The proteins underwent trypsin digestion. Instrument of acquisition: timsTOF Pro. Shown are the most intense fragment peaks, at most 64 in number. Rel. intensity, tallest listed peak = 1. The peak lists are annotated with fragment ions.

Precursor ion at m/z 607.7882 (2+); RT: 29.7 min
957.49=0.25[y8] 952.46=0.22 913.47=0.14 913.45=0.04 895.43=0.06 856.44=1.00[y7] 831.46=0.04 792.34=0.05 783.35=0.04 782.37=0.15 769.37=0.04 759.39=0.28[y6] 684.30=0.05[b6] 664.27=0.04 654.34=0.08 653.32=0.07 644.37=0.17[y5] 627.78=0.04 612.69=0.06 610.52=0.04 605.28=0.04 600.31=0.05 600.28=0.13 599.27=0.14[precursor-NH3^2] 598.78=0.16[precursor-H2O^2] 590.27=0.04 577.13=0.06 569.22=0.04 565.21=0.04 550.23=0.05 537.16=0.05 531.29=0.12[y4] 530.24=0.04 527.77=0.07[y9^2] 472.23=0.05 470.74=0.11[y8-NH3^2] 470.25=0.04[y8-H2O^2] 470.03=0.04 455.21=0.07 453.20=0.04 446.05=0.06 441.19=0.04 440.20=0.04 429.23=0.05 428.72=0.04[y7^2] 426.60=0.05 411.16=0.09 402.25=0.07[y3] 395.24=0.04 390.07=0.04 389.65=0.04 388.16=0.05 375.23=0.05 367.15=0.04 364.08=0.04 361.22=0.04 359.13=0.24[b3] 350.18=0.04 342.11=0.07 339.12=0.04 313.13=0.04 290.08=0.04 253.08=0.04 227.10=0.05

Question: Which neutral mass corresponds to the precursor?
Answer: 1213.562 Da = 2 × (m/z − 1.00728).

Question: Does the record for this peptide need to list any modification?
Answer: Yes, the peptide bears carbamidomethylation on C1.

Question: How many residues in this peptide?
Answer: Length: 10 residues.

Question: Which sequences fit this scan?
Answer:
1) C[Carbamidomethyl]PTPDLENIR	firm, 99%